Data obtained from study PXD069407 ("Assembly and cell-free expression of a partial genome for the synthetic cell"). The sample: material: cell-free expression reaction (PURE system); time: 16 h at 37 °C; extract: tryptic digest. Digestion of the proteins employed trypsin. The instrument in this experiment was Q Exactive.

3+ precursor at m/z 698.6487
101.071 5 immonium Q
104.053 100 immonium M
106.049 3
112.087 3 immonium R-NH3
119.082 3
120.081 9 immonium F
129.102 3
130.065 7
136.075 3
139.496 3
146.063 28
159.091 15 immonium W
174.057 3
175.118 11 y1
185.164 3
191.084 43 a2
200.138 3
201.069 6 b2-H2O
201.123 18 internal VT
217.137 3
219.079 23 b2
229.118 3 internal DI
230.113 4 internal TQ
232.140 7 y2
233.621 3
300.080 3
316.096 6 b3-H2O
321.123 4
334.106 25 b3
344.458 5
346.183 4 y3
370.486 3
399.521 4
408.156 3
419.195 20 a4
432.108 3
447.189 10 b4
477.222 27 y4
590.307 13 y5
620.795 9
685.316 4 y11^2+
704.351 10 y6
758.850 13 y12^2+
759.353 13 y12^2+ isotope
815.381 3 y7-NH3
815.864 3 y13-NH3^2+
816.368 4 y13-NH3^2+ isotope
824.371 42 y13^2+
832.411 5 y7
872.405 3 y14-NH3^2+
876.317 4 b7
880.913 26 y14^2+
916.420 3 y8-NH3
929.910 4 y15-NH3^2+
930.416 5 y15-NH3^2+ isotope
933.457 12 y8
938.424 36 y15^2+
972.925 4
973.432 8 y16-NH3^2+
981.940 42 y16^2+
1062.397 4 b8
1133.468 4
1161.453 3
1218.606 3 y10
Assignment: MSDIMFEWVTQNIMNGR, carrying a sodium ion in place of a proton (+21.982 Da) at an undetermined site (0.90)
Protein: CDP-diacylglycerol--serine O-phosphatidyltransferase PssA (pssA, P23830)
Neutral mass: 2092.924 Da